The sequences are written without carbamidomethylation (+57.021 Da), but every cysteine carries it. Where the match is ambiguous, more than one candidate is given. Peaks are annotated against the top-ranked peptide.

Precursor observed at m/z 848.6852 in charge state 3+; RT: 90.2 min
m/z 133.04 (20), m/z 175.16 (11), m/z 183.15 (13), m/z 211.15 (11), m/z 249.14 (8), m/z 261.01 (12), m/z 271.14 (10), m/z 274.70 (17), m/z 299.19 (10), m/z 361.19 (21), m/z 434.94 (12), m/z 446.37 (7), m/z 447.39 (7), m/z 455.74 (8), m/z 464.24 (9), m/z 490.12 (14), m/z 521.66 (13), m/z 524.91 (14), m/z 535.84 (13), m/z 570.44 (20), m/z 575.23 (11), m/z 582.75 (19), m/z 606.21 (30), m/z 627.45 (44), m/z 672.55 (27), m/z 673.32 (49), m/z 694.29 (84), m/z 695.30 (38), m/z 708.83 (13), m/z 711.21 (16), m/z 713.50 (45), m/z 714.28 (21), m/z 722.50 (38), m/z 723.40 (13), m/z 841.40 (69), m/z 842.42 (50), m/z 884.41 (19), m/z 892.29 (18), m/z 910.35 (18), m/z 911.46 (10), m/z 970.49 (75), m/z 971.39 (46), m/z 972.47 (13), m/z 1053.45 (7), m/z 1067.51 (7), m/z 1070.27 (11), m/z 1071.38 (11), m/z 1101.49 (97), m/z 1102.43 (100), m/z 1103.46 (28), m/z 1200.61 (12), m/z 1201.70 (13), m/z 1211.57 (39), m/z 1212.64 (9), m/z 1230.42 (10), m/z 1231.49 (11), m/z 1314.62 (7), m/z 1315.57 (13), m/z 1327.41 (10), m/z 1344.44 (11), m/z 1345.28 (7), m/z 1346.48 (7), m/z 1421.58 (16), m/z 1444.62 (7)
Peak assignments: no assignments
Ranked matches: unassigned
Observed mass: 2543.034 Da

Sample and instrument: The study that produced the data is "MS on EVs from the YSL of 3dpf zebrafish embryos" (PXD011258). Species: Danio rerio. Conditions of this sample: material: extracellular vesicles. The digest was prepared with trypsin. Mass spectrometer: LTQ Orbitrap. Fragmentation method: HCD. Fragment tolerance: 0.5 m/z.